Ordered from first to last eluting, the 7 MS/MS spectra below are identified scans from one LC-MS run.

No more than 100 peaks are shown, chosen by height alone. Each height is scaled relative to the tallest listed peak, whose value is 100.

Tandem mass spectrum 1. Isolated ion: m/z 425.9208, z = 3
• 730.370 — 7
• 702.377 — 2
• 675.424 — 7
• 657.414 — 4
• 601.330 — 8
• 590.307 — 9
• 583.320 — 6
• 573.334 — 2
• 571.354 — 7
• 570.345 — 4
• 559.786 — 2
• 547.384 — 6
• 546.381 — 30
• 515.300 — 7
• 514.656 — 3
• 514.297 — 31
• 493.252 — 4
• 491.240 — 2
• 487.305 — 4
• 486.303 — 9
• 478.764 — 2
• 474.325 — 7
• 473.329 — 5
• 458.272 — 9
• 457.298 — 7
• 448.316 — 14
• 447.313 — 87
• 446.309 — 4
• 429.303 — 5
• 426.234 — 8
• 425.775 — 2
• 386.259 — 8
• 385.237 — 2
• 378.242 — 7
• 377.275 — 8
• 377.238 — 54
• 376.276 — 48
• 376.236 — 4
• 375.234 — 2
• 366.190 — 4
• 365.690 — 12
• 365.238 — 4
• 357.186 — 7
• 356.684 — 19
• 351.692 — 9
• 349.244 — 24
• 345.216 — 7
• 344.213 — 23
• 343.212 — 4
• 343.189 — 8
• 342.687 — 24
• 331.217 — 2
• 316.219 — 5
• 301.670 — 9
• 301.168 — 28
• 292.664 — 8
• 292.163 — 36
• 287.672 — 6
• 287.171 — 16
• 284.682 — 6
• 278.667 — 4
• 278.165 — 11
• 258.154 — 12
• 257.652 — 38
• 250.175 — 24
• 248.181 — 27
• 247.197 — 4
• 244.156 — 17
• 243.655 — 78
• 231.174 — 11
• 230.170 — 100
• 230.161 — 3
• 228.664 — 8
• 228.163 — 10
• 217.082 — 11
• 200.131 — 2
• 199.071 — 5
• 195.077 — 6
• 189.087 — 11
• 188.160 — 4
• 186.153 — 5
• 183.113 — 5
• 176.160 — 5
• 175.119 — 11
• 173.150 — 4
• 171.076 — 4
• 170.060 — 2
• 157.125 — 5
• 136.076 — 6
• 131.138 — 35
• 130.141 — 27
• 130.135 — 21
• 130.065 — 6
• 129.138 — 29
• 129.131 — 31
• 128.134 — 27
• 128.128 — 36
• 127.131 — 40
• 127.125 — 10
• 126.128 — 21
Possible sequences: {"[TMT6plex]-FHSEVAK[TMT6plex]": "confident"}
Annotation:
376.276 → y1
447.313 → y2
546.381 → y3
675.424 → y4
377.238 → b1
514.297 → b2
257.652 → b2^2+
601.330 → b3
301.168 → b3^2+
730.370 → b4
365.690 → b4^2+
429.303 → y2-H2O
657.414 → y4-H2O
583.320 → b3-H2O
292.163 → b3-H2O^2+
356.684 → b4-H2O^2+
349.244 → a1
486.303 → a2
573.334 → a3
702.377 → a4
189.087 → internal SE-CO
199.071 → internal SE-H2O
217.082 → internal SE
230.170 → intact tag
126.128 → tag reporter
127.125 → tag reporter
127.131 → tag reporter
128.128 → tag reporter
128.134 → tag reporter
129.131 → tag reporter
129.138 → tag reporter
130.135 → tag reporter
130.141 → tag reporter
131.138 → tag reporter
231.174 → intact tag isotope
258.154 → b2^2+ isotope
292.664 → b3-H2O^2+ isotope
301.670 → b3^2+ isotope
357.186 → b4-H2O^2+ isotope
366.190 → b4^2+ isotope
377.275 → y1 isotope
378.242 → b1 isotope
448.316 → y2 isotope
487.305 → a2 isotope
515.300 → b2 isotope
547.384 → y3 isotope

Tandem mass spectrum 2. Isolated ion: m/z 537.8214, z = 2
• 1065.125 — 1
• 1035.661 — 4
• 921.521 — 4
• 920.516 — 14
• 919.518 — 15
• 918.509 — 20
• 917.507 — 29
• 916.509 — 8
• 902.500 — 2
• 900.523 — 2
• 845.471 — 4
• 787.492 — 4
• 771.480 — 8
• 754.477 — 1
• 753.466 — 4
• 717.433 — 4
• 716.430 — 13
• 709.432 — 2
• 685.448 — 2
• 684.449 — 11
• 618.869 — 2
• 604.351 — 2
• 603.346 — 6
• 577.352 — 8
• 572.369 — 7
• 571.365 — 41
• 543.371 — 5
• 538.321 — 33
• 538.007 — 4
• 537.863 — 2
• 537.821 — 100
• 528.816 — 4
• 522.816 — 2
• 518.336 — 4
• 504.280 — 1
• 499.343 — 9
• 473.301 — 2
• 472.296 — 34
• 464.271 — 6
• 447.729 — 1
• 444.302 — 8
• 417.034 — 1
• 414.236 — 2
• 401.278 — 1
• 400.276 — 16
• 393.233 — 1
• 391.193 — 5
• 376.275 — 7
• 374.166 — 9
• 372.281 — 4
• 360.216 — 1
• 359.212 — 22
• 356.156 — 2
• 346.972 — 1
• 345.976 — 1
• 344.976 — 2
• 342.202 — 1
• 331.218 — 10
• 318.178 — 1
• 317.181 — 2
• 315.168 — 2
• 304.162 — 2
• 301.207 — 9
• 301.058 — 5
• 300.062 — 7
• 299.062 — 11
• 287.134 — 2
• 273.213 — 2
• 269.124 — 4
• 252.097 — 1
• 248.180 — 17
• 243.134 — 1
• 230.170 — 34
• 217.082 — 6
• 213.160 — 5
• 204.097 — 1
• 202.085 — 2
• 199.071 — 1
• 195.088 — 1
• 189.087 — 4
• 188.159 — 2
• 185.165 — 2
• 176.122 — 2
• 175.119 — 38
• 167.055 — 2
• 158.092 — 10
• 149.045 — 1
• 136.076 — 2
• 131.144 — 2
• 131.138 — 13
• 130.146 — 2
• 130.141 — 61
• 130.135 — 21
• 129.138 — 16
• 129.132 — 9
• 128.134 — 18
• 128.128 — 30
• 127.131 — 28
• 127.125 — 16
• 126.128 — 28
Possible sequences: {"[TMT6plex]-EIVISER": "confident"}
Annotation:
175.119 → y1
304.162 → y2
391.193 → y3
504.280 → y4
603.346 → y5
716.430 → y6
359.212 → b1
472.296 → b2
571.365 → b3
684.449 → b4
771.480 → b5
900.523 → b6
158.092 → y1-NH3
287.134 → y2-NH3
374.166 → y3-NH3
753.466 → b5-H2O
331.218 → a1
444.302 → a2
543.371 → a3
528.816 → p-H2O^2+
537.821 → p^2+
185.165 → internal IV-CO
189.087 → internal SE-CO
199.071 → internal SE-H2O
213.160 → internal IV
217.082 → internal SE
230.170 → intact tag
126.128 → tag reporter
127.125 → tag reporter
127.131 → tag reporter
128.128 → tag reporter
128.134 → tag reporter
129.132 → tag reporter
129.138 → tag reporter
130.135 → tag reporter
130.141 → tag reporter
130.146 → tag reporter
131.138 → tag reporter
131.144 → tag reporter
176.122 → y1 isotope
360.216 → b1 isotope
473.301 → b2 isotope
538.321 → p^2+ isotope
572.369 → b3 isotope
604.351 → y5 isotope
685.448 → b4 isotope
717.433 → y6 isotope

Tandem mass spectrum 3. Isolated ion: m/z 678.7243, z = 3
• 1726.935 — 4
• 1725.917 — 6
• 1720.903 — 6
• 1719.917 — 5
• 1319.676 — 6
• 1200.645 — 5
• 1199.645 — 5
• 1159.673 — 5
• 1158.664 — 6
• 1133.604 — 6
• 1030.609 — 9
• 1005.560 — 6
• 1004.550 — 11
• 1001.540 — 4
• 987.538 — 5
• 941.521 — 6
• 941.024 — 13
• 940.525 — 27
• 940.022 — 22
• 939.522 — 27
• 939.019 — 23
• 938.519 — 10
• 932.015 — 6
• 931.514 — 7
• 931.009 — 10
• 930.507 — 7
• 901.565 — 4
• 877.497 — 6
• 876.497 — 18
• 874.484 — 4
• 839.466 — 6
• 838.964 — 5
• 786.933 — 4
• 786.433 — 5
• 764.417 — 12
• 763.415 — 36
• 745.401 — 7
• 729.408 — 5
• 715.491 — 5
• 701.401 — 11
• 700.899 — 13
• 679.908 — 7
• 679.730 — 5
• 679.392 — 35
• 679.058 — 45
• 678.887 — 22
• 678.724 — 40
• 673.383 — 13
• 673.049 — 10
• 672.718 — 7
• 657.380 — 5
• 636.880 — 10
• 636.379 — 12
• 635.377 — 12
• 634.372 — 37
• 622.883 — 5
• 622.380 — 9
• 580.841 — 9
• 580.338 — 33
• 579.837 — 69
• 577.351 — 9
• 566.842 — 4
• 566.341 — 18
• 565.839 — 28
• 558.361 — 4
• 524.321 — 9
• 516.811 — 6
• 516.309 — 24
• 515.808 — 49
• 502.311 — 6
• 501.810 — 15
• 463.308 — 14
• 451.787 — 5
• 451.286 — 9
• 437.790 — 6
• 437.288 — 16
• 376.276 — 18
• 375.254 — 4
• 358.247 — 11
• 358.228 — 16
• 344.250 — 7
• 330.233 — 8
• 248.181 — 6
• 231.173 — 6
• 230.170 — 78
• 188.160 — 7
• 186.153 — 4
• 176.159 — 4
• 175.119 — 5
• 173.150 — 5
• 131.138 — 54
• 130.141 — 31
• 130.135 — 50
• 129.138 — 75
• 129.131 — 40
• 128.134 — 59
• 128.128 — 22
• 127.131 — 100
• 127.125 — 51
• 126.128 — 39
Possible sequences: {"[TMT6plex]-QK[TMT6plex]WEQIEGNSK[TMT6plex]": "confident"}
Annotation:
376.276 → y1
463.308 → y2
577.351 → y3
634.372 → y4
763.415 → y5
876.497 → y6
1004.550 → y7
1133.604 → y8
1319.676 → y9
838.964 → y10^2+
358.228 → b1
715.491 → b2
358.247 → b2^2+
901.565 → b3
451.286 → b3^2+
1030.609 → b4
515.808 → b4^2+
1158.664 → b5
579.837 → b5^2+
636.379 → b6^2+
700.899 → b7^2+
729.408 → b8^2+
786.433 → b9^2+
745.401 → y5-H2O
987.538 → y7-NH3
330.233 → a1
672.718 → p-H2O^3+
673.049 → p-NH3^3+
678.724 → p^3+
673.383 → internal K[TMT6plex]WE
230.170 → intact tag
126.128 → tag reporter
127.125 → tag reporter
127.131 → tag reporter
128.128 → tag reporter
128.134 → tag reporter
129.131 → tag reporter
129.138 → tag reporter
130.135 → tag reporter
130.141 → tag reporter
131.138 → tag reporter
231.173 → intact tag isotope
451.787 → b3^2+ isotope
516.309 → b4^2+ isotope
516.811 → b4^2+ 2nd isotope
580.338 → b5^2+ isotope
580.841 → b5^2+ 2nd isotope
635.377 → y4 isotope
636.880 → b6^2+ isotope
679.058 → p^3+ isotope
679.392 → p^3+ 2nd isotope
679.730 → p^3+ 3rd isotope
701.401 → b7^2+ isotope
764.417 → y5 isotope
786.933 → b9^2+ isotope
839.466 → y10^2+ isotope
877.497 → y6 isotope
1005.560 → y7 isotope
1159.673 → b5 isotope

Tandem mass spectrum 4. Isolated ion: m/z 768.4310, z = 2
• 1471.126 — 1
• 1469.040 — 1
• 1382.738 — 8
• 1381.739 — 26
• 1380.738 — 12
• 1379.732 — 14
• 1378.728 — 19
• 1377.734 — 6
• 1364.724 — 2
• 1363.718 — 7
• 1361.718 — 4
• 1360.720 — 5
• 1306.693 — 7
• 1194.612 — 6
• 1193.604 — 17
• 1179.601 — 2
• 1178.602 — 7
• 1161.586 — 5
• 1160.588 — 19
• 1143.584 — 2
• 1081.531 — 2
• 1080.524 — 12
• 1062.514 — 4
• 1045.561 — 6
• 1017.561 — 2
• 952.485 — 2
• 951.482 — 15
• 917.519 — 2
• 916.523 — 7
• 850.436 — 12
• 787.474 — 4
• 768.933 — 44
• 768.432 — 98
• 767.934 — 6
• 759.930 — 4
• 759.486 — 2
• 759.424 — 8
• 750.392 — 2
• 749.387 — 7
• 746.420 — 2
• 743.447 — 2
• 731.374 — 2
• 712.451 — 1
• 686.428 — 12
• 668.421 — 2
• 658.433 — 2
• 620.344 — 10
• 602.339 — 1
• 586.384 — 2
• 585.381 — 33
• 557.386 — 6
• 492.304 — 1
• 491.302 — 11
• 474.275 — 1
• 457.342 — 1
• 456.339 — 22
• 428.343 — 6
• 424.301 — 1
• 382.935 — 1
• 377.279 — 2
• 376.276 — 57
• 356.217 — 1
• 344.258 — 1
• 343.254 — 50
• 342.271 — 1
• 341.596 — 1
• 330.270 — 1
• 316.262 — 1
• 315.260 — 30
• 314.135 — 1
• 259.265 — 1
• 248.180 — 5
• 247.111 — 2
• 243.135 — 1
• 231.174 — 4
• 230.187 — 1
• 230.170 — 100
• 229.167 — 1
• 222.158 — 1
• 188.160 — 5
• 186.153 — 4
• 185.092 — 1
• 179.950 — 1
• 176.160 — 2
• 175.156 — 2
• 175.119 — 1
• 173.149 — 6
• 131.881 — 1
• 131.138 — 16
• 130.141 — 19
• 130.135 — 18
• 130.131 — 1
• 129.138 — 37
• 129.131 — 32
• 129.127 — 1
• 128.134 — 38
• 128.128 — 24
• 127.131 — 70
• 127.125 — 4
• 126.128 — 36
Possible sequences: {"[TMT6plex]-LLETTEEDK[TMT6plex]": "confident"}
Annotation:
376.276 → y1
491.302 → y2
620.344 → y3
749.387 → y4
850.436 → y5
951.482 → y6
1080.524 → y7
1193.604 → y8
343.254 → b1
456.339 → b2
585.381 → b3
686.428 → b4
787.474 → b5
916.523 → b6
1045.561 → b7
1160.588 → b8
474.275 → y2-NH3
602.339 → y3-H2O
731.374 → y4-H2O
1062.514 → y7-H2O
668.421 → b4-H2O
315.260 → a1
428.343 → a2
557.386 → a3
658.433 → a4
759.486 → a5
1017.561 → a7
759.424 → p-H2O^2+
768.432 → p^2+
243.135 → internal LE
230.170 → intact tag
126.128 → tag reporter
127.125 → tag reporter
127.131 → tag reporter
128.128 → tag reporter
128.134 → tag reporter
129.127 → tag reporter
129.131 → tag reporter
129.138 → tag reporter
130.131 → tag reporter
130.135 → tag reporter
130.141 → tag reporter
131.138 → tag reporter
231.174 → intact tag isotope
316.262 → a1 isotope
344.258 → b1 isotope
377.279 → y1 isotope
457.342 → b2 isotope
492.304 → y2 isotope
586.384 → b3 isotope
750.392 → y4 isotope
759.930 → p-H2O^2+ isotope
768.933 → p^2+ isotope
917.519 → b6 isotope
952.485 → y6 isotope
1081.531 → y7 isotope
1161.586 → b8 isotope
1194.612 → y8 isotope

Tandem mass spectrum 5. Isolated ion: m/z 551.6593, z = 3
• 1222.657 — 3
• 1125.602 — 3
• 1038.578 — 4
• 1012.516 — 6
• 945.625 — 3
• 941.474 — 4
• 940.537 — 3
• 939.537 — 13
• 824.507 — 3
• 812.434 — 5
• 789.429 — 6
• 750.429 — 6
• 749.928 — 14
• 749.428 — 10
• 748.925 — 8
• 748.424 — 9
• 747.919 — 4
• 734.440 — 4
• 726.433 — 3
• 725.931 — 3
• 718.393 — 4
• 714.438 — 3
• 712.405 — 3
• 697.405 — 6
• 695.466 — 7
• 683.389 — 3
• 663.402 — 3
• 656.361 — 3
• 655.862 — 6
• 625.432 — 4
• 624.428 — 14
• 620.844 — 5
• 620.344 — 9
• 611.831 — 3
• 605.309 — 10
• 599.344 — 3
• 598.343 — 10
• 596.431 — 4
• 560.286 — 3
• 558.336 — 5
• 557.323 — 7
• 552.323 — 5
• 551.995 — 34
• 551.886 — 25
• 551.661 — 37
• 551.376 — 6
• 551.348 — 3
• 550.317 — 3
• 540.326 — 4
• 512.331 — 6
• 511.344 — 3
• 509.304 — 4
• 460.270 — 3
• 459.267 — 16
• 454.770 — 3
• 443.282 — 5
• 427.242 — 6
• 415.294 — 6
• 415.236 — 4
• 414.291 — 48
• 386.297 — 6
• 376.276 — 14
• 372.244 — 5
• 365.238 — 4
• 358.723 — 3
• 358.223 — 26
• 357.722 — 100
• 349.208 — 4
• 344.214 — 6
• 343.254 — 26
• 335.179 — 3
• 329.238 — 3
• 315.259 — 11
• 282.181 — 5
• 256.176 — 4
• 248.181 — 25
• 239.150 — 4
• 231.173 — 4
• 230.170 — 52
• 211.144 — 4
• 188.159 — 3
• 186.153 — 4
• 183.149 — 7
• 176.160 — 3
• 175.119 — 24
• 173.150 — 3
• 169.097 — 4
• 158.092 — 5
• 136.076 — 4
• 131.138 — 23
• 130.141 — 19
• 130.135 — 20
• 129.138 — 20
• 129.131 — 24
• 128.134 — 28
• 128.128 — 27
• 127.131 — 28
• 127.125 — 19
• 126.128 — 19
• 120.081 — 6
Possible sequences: {"[TMT6plex]-LAPLAEDVRGNLR": "confident"}
Annotation:
175.119 → y1
459.267 → y4
714.438 → y6
357.722 → y6^2+
415.236 → y7^2+
620.344 → y11^2+
655.862 → y12^2+
343.254 → b1
414.291 → b2
511.344 → b3
624.428 → b4
695.466 → b5
824.507 → b6
939.537 → b7
683.389 → b11^2+
158.092 → y1-NH3
598.343 → y5-NH3
697.405 → y6-NH3
349.208 → y6-NH3^2+
812.434 → y7-NH3
941.474 → y8-NH3
1012.516 → y9-NH3
1125.602 → y10-NH3
1222.657 → y11-NH3
611.831 → y11-NH3^2+
315.259 → a1
386.297 → a2
596.431 → a4
551.661 → p^3+
169.097 → internal AP
183.149 → internal PL-CO
211.144 → internal PL
256.176 → internal VR
282.181 → internal APL
427.242 → internal VRGN
230.170 → intact tag
126.128 → tag reporter
127.125 → tag reporter
127.131 → tag reporter
128.128 → tag reporter
128.134 → tag reporter
129.131 → tag reporter
129.138 → tag reporter
130.135 → tag reporter
130.141 → tag reporter
131.138 → tag reporter
231.173 → intact tag isotope
358.223 → y6^2+ isotope
358.723 → y6^2+ 2nd isotope
415.294 → b2 isotope
460.270 → y4 isotope
551.995 → p^3+ isotope
599.344 → y5-NH3 isotope
620.844 → y11^2+ isotope
625.432 → b4 isotope
656.361 → y12^2+ isotope
940.537 → b7 isotope

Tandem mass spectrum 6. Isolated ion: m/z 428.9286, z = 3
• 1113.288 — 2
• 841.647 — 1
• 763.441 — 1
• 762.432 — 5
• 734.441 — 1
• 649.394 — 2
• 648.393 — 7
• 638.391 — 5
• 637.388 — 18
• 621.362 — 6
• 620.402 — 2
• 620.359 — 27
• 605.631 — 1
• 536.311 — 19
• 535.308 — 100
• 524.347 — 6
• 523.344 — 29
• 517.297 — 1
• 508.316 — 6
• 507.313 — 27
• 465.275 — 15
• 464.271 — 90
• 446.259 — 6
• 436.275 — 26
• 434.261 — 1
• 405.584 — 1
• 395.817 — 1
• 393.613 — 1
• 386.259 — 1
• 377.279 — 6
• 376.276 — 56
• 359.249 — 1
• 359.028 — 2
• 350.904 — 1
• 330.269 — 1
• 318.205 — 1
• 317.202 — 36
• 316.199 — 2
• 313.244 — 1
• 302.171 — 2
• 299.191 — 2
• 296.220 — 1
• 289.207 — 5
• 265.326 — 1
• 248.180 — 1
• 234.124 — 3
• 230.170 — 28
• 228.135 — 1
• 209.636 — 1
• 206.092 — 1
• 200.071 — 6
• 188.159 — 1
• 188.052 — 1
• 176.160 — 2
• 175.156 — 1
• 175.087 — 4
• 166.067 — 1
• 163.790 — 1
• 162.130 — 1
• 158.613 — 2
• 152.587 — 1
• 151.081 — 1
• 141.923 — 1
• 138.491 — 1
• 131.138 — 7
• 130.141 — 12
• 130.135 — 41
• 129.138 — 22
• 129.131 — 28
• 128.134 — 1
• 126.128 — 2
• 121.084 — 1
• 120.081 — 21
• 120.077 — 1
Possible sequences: {"[TMT6plex]-SFAINFK[TMT6plex]": "confident"}
Annotation:
376.276 → y1
523.344 → y2
637.388 → y3
317.202 → b1
464.271 → b2
535.308 → b3
648.393 → b4
762.432 → b5
359.249 → y1-NH3
620.359 → y3-NH3
446.259 → b2-H2O
517.297 → b3-H2O
289.207 → a1
436.275 → a2
507.313 → a3
734.441 → a5
228.135 → internal IN
120.081 → immonium F
230.170 → intact tag
126.128 → tag reporter
128.134 → tag reporter
129.131 → tag reporter
129.138 → tag reporter
130.135 → tag reporter
130.141 → tag reporter
131.138 → tag reporter
121.084 → immonium F isotope
318.205 → b1 isotope
377.279 → y1 isotope
465.275 → b2 isotope
508.316 → a3 isotope
524.347 → y2 isotope
536.311 → b3 isotope
621.362 → y3-NH3 isotope
638.391 → y3 isotope
649.394 → b4 isotope
763.441 → b5 isotope

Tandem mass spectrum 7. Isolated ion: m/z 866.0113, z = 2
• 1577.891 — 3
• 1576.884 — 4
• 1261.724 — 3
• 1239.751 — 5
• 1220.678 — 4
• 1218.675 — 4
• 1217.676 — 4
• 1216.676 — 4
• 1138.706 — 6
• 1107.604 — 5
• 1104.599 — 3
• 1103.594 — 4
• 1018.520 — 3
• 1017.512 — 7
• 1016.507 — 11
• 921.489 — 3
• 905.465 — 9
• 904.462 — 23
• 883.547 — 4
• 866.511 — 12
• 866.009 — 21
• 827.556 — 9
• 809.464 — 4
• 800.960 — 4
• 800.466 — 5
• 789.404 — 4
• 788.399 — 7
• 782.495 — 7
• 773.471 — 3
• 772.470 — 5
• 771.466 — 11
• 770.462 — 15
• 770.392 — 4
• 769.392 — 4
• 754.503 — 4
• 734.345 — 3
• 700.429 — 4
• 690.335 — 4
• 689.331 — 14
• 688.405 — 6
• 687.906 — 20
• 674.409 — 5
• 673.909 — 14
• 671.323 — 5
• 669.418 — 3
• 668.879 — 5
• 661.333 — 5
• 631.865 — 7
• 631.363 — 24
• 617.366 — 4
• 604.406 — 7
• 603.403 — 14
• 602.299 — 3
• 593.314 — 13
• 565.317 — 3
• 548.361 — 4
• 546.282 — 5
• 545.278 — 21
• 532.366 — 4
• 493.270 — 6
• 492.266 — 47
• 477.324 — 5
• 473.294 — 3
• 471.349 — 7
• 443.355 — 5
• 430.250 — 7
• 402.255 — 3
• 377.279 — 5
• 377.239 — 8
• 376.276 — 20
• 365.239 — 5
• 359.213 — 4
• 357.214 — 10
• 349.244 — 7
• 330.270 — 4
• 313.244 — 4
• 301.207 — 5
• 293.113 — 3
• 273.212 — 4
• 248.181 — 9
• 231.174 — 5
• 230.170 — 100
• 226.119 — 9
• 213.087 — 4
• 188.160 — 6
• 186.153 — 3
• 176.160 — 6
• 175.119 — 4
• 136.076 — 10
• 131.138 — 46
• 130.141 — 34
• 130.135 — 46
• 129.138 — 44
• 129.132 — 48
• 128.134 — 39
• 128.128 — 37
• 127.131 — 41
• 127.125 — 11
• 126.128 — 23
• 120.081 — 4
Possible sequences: {"[TMT6plex]-FDTPVDK[TMT6plex]LPQL": "confident"}
Annotation:
357.214 → y3
827.556 → y5
1138.706 → y8
1239.751 → y9
377.239 → b1
492.266 → b2
593.314 → b3
904.462 → b6
1261.724 → b7
631.363 → b7^2+
687.906 → b8^2+
800.466 → b10^2+
349.244 → a1
565.317 → a3
866.009 → p^2+
669.418 → internal PVDK[TMT6plex]
782.495 → internal PVDK[TMT6plex]L
120.081 → immonium F
230.170 → intact tag
126.128 → tag reporter
127.125 → tag reporter
127.131 → tag reporter
128.128 → tag reporter
128.134 → tag reporter
129.132 → tag reporter
129.138 → tag reporter
130.135 → tag reporter
130.141 → tag reporter
131.138 → tag reporter
231.174 → intact tag isotope
493.270 → b2 isotope
631.865 → b7^2+ isotope
688.405 → b8^2+ isotope
800.960 → b10^2+ isotope
866.511 → p^2+ isotope
905.465 → b6 isotope

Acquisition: Biological source: Homo sapiens. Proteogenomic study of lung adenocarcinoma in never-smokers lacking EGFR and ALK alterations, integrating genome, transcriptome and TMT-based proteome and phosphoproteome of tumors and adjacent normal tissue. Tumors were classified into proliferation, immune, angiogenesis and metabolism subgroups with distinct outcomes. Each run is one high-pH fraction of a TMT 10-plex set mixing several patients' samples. Experimental condition: material: lung tissue; clinical group: never-smoker lung adenocarcinoma without EGFR or ALK alteration; extract: tryptic peptides, high-pH reversed-phase fraction, global proteome; fraction: 3. The proteins were cleaved with trypsin. The mass spectrometer used was Q Exactive, with HCD as the fragmentation method.